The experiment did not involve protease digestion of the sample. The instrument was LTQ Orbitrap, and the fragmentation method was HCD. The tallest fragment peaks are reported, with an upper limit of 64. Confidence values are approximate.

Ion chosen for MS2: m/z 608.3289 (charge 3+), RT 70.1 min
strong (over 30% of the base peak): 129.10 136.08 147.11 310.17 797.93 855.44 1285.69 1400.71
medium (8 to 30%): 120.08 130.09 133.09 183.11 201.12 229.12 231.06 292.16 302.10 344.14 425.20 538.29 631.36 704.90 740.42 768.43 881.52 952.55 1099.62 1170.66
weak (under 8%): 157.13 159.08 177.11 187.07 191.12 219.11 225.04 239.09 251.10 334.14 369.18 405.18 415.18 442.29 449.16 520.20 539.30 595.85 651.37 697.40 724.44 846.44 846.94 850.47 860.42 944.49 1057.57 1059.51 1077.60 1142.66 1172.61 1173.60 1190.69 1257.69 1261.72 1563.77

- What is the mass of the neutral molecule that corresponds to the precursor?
  Using (m/z − 1.00728) × 3, the mass is 1821.965 Da.

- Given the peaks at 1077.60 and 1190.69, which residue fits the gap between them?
  The spacing comes out at 113.09. That corresponds to leucine or isoleucine (L/I), residue mass 113.08.

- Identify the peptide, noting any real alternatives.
  IDDAFALARAQLLDYK, probability 99%

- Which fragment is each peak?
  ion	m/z
y2	310.17
y15²⁺	855.44
b12	1285.69
y1	147.11
y14²⁺	797.93
immonium Y	136.08
y1-H2O	129.10
a2	201.12
b2	229.12
b3	344.14
y12²⁺	704.90
y11²⁺	631.36
internal DDA	302.10
immonium F	120.08
y3	425.20
y13²⁺	740.42
y1-NH3	130.09
y2-H2O	292.16
internal DD	231.06
y4	538.29
y11	1261.72
y10	1190.69
y9	1077.60
y10²⁺	595.85
internal DAF	334.14
internal DDAF	449.16
b11	1172.61
y5	651.37
internal AF	219.11
internal AF-CO	191.12
y15-NH3²⁺	846.94
b4	415.18
internal DAFA	405.18
internal DA	187.07
internal DA-CO	159.08
y9²⁺	539.30
y7	850.47
y15-H2O²⁺	846.44
a12	1257.69

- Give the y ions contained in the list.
  y1, y2, y3, y4, y5, y7, y9, y10, y11, y12, y13, y14 and y15.

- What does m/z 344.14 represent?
  m/z 344.14 is b3: the first 3 residues (IDD), charge 1+.

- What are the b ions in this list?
  b2, b3, b4, b11 and b12.

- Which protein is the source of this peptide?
  Glutamyl aminopeptidase (ENPEP, Q07075), residues 659 to 674.